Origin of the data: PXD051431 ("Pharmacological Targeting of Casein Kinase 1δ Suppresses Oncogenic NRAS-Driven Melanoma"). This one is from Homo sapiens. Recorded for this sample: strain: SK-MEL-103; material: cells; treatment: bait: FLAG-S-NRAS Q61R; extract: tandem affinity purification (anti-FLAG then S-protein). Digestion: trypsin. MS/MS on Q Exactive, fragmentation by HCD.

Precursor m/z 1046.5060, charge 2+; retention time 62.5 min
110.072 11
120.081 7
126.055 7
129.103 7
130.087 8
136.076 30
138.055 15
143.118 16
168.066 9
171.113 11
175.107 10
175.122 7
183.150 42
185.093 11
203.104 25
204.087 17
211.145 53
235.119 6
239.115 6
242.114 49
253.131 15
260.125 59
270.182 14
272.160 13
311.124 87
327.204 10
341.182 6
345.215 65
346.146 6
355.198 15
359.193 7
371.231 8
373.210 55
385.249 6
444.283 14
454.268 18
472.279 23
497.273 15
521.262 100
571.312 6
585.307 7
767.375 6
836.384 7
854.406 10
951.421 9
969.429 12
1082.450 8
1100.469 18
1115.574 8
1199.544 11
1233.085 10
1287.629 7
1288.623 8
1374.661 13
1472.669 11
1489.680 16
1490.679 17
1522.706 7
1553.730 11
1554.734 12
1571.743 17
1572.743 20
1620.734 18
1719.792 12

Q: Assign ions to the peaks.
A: 521.262: y_4 | 311.124: y_2 | 345.215: a_4 | 260.125: b_3 | 373.210: b_4 | 211.145: internal PI | 242.114: b_3-H2O | 183.150: internal PI-CO | 136.076: immonium Y | 203.104: b_2 | 472.279: b_5 | 1572.743: b_16+i | 454.268: b_5-H2O | 1620.734: y_15 | 1490.679: y_14+i | 1571.743: b_16 | 143.118: internal GI-CO | 1489.680: y_14 | 355.198: b_4-H2O | 444.283: a_5 | 270.182: internal GIV | 272.160: internal TGI | 1374.661: y_13 | 1554.734: b_16-H2O+i | 1719.792: y_16 | 110.072: immonium H | 185.093: b_2-H2O | 171.113: internal GI | 1472.669: b_15 | 1553.730: b_16-H2O | 175.107: a_2 | 1115.574: y_10 | 371.231: internal TGIV | 1288.623: y_12+i | 585.307: b_6-H2O | 1287.629: y_12 | 239.115: internal TH | 346.146: internal VMD

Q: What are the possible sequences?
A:
* TTGIVMDSGDGVTHTVPIYE - 99%

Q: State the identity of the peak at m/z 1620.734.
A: m/z 1620.734: y_15, the last 15 residues (MDSGDGVTHTVPIYE), charge 1+.

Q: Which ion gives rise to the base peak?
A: The signal at m/z 521.262 is annotated y_4: the last 4 residues (PIYE), charge 1+.